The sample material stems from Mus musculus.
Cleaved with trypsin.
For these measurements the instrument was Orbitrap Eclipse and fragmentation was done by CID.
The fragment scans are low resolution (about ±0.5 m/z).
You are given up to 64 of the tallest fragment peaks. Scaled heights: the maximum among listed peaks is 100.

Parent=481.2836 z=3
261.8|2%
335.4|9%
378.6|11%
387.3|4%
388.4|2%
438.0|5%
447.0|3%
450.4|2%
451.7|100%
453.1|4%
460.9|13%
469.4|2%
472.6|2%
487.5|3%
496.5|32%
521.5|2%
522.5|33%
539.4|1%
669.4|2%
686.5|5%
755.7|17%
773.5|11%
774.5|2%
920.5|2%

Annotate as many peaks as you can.
y2 (522.5), y2^2 (261.8), y3 (669.4), y3^2 (335.4), b2 (539.4), b3 (686.5), b4 (773.5), b4^2 (387.3), b5 (920.5), b5^2 (460.9), b6^2 (496.5), b6-H2O^2 (487.5), y4^2 or b4-H2O^2 (378.6), b4+i (774.5)

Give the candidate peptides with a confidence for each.
* [+304.2071]-SFFSFAK[+304.2071]	99%

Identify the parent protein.
Synaptic vesicle membrane protein VAT-1 homolog-like (Vat1l, Q80TB8), residues 285 to 291; it is shared, with other genes numbering 1.